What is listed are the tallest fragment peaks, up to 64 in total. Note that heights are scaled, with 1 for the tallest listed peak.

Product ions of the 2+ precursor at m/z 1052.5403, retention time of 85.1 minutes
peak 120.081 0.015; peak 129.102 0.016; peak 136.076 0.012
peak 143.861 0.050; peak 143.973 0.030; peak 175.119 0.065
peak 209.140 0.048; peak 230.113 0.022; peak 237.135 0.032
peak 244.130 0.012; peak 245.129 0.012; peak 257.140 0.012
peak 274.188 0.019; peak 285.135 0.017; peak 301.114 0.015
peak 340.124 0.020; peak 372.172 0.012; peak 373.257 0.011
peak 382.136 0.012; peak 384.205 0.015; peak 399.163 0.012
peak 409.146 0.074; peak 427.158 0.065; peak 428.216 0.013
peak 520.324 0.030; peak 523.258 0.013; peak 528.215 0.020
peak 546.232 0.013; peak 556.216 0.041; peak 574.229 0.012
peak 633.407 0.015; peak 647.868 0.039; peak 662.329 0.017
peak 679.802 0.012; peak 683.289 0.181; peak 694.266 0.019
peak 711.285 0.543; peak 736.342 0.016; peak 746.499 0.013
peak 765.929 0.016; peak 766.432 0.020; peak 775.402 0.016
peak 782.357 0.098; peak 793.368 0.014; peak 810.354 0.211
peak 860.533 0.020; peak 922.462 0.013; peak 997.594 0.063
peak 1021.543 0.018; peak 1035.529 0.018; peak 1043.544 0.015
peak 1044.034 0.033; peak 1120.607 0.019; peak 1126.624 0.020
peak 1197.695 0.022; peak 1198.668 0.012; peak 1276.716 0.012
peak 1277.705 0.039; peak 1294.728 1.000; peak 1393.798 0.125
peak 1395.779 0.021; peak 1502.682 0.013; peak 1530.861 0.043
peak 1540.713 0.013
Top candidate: [-17.0265]-QNNSFHVPAEHNLIFVVR
Reliability: 99%
Alternatives: none close
Modified residues: cyclisation to pyroglutamate on the N-terminus
Theoretical neutral mass: 2103.0650 Da
Backbone bonds with an ion: 15 of 17
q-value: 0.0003
Neutral mass: 2103.066 Da
Residues whose order the peaks leave open: Q1-N3
Peaks accounted for: 175.119 = y1, 274.188 = y2, 373.257 = y3, 520.324 = y4, 633.407 = y5, 746.499 = y6, 860.533 = y7, 997.594 = y8, 1126.624 = y9, 1197.695 = y10, 1294.728 = y11, 647.868 = y11^2, 1393.798 = y12, 1530.861 = y13, 765.929 = y13^2, 340.124 = b3, 427.158 = b4, 574.229 = b5, 711.285 = b6, 810.354 = b7, 679.802 = b12^2, 736.342 = b13^2, 1276.716 = y11-H2O, 1277.705 = y11-NH3, 409.146 = b4-H2O, 556.216 = b5-H2O, 694.266 = b6-NH3, 399.163 = a4, 546.232 = a5, 683.289 = a6, 782.357 = a7, 1043.544 = precursor-H2O^2, 1044.034 = precursor-NH3^2, 209.140 = internal HV-CO, 237.135 = internal HV, 257.140 = internal FH-CO, 285.135 = internal FH, 384.205 = internal FHV, 662.329 = internal PAEHNL, 120.081 = F immonium, 766.432 = y13^2 13C

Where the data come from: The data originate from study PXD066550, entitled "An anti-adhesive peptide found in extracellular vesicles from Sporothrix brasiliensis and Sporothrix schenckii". Species sampled: Sporothrix sp. Cleavage enzyme: trypsin. Precursors were fragmented using HCD; instrument: Orbitrap Exploris 480.